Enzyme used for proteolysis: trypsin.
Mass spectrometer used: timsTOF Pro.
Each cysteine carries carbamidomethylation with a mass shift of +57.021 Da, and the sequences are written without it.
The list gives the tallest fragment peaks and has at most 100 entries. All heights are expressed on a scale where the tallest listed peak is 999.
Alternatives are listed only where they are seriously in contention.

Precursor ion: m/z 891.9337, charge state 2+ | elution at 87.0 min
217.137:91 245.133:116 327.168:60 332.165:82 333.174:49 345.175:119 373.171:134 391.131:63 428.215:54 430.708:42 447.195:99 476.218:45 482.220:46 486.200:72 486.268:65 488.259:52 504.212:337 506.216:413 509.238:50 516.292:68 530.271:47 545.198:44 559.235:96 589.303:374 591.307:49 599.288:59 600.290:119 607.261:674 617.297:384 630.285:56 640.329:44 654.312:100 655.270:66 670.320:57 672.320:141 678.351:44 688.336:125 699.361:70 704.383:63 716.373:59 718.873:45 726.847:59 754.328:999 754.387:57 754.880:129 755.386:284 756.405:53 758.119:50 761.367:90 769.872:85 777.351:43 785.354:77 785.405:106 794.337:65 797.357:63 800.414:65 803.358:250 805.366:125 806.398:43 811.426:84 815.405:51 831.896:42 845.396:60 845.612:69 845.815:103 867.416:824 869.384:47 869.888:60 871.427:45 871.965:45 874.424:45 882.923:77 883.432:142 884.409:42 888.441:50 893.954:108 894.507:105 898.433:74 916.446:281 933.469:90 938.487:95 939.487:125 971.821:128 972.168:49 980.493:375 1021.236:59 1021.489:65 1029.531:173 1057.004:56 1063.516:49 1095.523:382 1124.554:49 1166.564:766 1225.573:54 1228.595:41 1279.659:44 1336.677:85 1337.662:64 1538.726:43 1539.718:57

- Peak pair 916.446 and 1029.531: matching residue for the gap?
  The observed gap, 113.085, agrees with the residue mass of leucine or isoleucine (L/I), 113.084.

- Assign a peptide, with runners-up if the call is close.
  MLSDGIAN[+0.9840]LLFTGCNR [0.99]

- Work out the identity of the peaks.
  217.137	a2
245.133	b2
332.165	b3
373.171	int(LSDG)
447.195	b4
476.218	a5
486.200	b5-H2O
504.212	b5
506.216	y4
589.303	a6
599.288	b6-H2O
607.261	y5
617.297	b6
640.329	y11^2
670.320	b7-H2O
688.336	b7
754.328	y6
761.367	y14-NH3^2
769.872	y14^2
785.354	b8-H2O
803.358	b8
867.416	y7
882.923	precursor-H2O^2
883.432	precursor-NH3^2
898.433	b9-H2O
916.446	b9
980.493	y8
1029.531	b10
1095.523	y9
1166.564	y10
1279.659	y11
1336.677	y12
1538.726	y14
1539.718	y14 13C